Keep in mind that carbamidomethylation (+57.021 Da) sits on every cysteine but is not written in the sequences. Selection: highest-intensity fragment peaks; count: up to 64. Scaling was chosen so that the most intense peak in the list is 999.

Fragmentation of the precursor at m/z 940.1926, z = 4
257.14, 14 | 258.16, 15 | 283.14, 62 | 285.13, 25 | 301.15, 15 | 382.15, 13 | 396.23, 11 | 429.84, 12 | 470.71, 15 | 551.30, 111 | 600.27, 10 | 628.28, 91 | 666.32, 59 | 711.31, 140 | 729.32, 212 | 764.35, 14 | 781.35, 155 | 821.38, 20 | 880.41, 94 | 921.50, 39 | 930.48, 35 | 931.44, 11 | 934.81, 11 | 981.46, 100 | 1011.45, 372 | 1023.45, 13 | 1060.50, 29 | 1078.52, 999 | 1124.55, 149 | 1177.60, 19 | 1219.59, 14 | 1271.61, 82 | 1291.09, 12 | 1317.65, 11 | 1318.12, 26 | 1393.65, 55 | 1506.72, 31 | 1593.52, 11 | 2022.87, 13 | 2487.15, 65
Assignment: HFDEVTPGGAIFYDSDAAETKLSEVPTVDDYAAAR
ID confidence: 99%
PTMs: none | Formula: C166H245N41O59 | Calculated mass: 3756.7431 Da | Precursor error: -0.5 ppm | Intensity explained: 92% | Residues the ladder does not order: H1-F2, D3-V5, P7-G9, Y13-E19, T20-K21, S23-E24, Y31-R35
Fragment assignments:
257.14, 14 (a2) | 258.16, 15 (n/a) | 283.14, 62 (internal PGGA) | 285.13, 25 (b2) | 301.15, 15 (n/a) | 382.15, 13 (b3-H2O) | 396.23, 11 (internal PGGAI) | 429.84, 12 (n/a) | 470.71, 15 (b9^2) | 551.30, 111 (y5) | 600.27, 10 (a5) | 628.28, 91 (b5) | 666.32, 59 (y6) | 711.31, 140 (b6-H2O) | 729.32, 212 (b6) | 764.35, 14 (n/a) | 781.35, 155 (y7) | 821.38, 20 (n/a) | 880.41, 94 (y8) | 921.50, 39 (n/a) | 930.48, 35 (n/a) | 931.44, 11 (n/a) | 934.81, 11 (n/a) | 981.46, 100 (y9) | 1011.45, 372 (b10) | 1023.45, 13 (n/a) | 1060.50, 29 (y10-H2O) | 1078.52, 999 (y10) | 1124.55, 149 (b11) | 1177.60, 19 (y11) | 1219.59, 14 (n/a) | 1271.61, 82 (b12) | 1291.09, 12 (b24^2) | 1317.65, 11 (n/a) | 1318.12, 26 (n/a) | 1393.65, 55 (y13) | 1506.72, 31 (y14) | 1593.52, 11 (n/a) | 2022.87, 13 (b19) | 2487.15, 65 (y23)

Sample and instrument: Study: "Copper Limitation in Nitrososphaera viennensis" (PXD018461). Sample: Nitrososphaera viennensis EN76. Sample details: strain: EN76; material: cells; treatment: copper limitation (TETA chelator); time: 13 days; extract: TRIzol protein extract. Protease for the digest: trypsin. Recorded on Q Exactive Plus. Multiply charged fragments may be listed at their singly charged m/z, since the data were charge-deconvoluted.